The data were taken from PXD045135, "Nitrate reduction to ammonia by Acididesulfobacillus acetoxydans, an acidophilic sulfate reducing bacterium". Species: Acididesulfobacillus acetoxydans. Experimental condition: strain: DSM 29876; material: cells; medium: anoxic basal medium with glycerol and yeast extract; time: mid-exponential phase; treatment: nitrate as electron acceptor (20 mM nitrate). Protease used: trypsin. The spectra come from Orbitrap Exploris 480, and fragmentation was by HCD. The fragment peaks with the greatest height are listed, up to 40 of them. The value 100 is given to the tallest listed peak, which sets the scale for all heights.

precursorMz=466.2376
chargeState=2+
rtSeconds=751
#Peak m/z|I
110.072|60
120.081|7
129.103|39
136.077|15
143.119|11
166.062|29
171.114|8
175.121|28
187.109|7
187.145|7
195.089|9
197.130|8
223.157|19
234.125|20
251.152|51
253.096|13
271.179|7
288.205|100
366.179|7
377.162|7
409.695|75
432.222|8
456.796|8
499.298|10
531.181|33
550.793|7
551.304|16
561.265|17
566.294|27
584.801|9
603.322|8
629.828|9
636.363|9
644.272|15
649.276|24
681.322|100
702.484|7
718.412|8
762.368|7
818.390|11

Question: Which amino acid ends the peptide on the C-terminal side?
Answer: Arginine, symbol R.

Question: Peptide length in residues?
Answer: Its length is 7 residues.

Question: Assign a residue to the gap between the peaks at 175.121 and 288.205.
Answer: Observed 113.084, residue mass 113.084, matched to leucine or isoleucine (L/I).

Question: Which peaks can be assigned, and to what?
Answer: 175.121 [y1] | 288.205 [y2] | 566.294 [y4] | 681.322 [y5] | 818.390 [y6] | 409.695 [y6++] | 251.152 [b2] | 366.179 [b3] | 644.272 [b5] | 271.179 [y2-NH3] | 223.157 [a2] | 253.096 [internal HD] | 110.072 [imm(H)] | 136.077 [imm(Y)]

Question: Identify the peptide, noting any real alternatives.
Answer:
- LHDYDLR (confidence 98%)

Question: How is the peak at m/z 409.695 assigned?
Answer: The ion observed at m/z 409.695 is y6++. It represents the last 6 residues (HDYDLR), charge 2+.